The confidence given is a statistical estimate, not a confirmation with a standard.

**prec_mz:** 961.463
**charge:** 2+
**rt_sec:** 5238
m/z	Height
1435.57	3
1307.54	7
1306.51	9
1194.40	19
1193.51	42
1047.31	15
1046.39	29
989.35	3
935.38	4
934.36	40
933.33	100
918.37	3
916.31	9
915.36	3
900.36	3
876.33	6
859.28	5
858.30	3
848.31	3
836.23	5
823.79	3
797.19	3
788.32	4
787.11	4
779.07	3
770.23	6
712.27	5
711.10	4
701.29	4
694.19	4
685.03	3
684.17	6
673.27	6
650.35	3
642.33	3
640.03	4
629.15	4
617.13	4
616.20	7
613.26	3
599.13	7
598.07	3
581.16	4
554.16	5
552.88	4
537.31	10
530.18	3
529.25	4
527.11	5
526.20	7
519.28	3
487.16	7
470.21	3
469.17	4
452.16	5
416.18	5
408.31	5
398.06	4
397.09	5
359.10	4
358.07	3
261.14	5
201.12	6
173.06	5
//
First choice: AEGNDEIFLPGEIEFNK (0.99)
Share of listed intensity explained: 73% | Protein match: Malate/L-sulfolactate dehydrogenase (mdh, D6GQH2) | Protein's organism: Filifactor alocis
Peak identities: a2 at 173.06 | b2 at 201.12 | y2 at 261.14 | y3 at 408.31 | b5-H2O at 469.17 | b5 at 487.16 | y4-H2O at 519.28 | y4 at 537.31 | b6-H2O at 598.07 | b6-NH3 at 599.13 | b6 at 616.20 | y5 at 650.35 | a7 at 701.29 | b7-NH3 at 712.27 | y7 at 836.23 | a8 at 848.31 | b8-H2O at 858.30 | b8-NH3 at 859.28 | b8 at 876.33 | y8-H2O at 915.36 | y8-NH3 at 916.31 | y8 at 933.33 | y8 isotope at 934.36 | b9 at 989.35 | y9 at 1046.39 | y9 isotope at 1047.31 | y10 at 1193.51 | y10 isotope at 1194.40 | y11 at 1306.51 | y11 isotope at 1307.54

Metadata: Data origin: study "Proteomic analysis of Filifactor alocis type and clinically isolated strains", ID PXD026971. The specimen is from Filifactor alocis. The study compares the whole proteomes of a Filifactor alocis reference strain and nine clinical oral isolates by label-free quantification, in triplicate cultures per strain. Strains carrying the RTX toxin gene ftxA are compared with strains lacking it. Experimental condition: material: cells; medium: fastidious anaerobe agar; time: 3 days; extract: tryptic digest (PreOmics iST). The proteins had been digested by trypsin. Measured on Orbitrap Fusion (HCD). Low-resolution MS/MS; allow 0.5 m/z on fragment masses.